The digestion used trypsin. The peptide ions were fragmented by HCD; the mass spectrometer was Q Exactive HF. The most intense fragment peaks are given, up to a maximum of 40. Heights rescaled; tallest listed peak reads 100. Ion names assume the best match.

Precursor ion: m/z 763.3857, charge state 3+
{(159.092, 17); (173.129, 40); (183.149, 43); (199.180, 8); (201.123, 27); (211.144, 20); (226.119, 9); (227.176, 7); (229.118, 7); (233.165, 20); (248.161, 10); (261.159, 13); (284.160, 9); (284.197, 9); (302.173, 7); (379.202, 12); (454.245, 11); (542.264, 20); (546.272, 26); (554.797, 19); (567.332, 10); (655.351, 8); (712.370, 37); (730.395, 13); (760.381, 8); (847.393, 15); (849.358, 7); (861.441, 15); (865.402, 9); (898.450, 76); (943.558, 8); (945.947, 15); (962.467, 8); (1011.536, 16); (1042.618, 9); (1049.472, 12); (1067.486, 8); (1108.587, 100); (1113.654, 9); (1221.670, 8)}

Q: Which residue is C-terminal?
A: K = lysine.

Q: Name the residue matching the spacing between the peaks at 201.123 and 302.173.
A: gap=101.050; residue=threonine (T); residue mass=101.048

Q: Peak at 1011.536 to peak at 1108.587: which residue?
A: It works out to 97.051, which fits proline (P) (residue mass 97.053).

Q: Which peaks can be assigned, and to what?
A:
mz,ion
248.161,y2
379.202,y3
542.264,y4
655.351,y5
712.370,y6
898.450,y7
1011.536,y8
1108.587,y9
554.797,y9^2
1221.670,y10
201.123,b2
302.173,b3
865.402,b9
1067.486,b11
284.160,b3-18
847.393,b9-18
1049.472,b11-18
173.129,a2
183.149,internal LP-28
211.144,internal LP
454.245,internal PIWG
567.332,internal PIWGL
730.395,internal PIWGLY
159.092,imm W

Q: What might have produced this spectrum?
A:
  SITYGQGASMALPIWGLYMTK - 99%

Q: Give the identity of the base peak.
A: m/z 1108.587 represents y9, namely the last 9 residues (PIWGLYMTK), charge 1+.

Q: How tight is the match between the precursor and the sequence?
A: Referenced to the computed m/z of 763.3866, the error is -1.2 ppm.

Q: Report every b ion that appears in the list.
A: b2, b3, b9 and b11.

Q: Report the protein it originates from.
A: Penicillin-binding protein 1A (SAMN05192540_1242, A0A1H4LB51, Maribacter dokdonensis), residues 713 to 733; the same sequence is also encoded elsewhere (other genes: 1).